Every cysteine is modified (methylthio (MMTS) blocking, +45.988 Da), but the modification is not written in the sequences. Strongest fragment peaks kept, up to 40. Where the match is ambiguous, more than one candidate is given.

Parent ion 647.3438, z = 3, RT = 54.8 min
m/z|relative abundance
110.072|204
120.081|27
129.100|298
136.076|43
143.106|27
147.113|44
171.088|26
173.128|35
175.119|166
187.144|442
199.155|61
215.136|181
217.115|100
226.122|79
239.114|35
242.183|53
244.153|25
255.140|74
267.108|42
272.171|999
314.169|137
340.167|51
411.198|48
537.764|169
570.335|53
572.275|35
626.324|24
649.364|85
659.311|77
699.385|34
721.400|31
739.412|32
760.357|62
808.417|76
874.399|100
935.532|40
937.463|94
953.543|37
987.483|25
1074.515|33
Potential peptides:
  TILKPQNASLNTSNADPR [99%]
Modified residues: none
Chemical formula: C81H138N26O29
Monoisotopic mass: 1939.0123 Da
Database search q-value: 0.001
Peak labels: 272.171: y2+; 187.144: a2+; 215.136: b2+; 537.764: y10++; 175.119: y1+; 874.399: y8+; 659.311: y6+; 760.357: y7+; 411.198: PQNA internal; 935.532: b9-H2O+; 953.543: b9+; 572.275: y5+; 1074.515: y10+; 987.483: y9+

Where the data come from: The specimen is from Campylobacter jejuni subsp. jejuni 81116. Sample details: strain: 81116; genome: CP000814; material: cells; extract: periplasmic proteins (osmotic shock, TCA precipitation); medium: BHI with 5% fetal bovine serum; time: 16-18 h; setting: microaerobic, 37 °C. For digestion, trypsin was used. Mass spectrometer: Q Exactive.